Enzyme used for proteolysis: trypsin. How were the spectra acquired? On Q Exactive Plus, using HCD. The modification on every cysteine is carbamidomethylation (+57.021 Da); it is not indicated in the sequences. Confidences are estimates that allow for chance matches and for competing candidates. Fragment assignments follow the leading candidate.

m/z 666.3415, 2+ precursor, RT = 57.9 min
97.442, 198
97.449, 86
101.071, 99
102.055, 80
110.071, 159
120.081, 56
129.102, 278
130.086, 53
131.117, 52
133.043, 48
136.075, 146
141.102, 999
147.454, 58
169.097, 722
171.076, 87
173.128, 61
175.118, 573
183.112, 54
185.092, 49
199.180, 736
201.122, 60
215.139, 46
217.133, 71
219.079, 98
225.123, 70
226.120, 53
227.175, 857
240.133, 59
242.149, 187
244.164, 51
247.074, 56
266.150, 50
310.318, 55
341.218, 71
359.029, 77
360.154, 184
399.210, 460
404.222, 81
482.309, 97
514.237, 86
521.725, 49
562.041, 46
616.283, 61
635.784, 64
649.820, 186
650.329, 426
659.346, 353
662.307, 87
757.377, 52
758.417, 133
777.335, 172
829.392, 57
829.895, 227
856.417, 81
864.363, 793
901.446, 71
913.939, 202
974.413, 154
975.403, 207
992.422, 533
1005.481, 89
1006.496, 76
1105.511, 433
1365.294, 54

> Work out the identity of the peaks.
175.118 [y1 +R], 404.222 [y3 +TQ], 662.307 [y5 +EE], 777.335 [y6 +D], 864.363 [y7 +S], 992.422 [y8 +Q], 1105.511 [y9 +I], 227.175 [b2 +IL], 974.413 [y8-H2O], 975.403 [y8-NH3], 199.180 [a2], 101.071 [imm Q], 102.055 [imm E]

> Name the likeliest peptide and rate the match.
ILIQSDEETQR (very strong)

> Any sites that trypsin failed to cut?
None were missed.

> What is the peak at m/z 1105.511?
The ion observed at m/z 1105.511 is y9. It represents the last 9 residues (IQSDEETQR), charge 1+.

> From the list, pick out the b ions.
b2.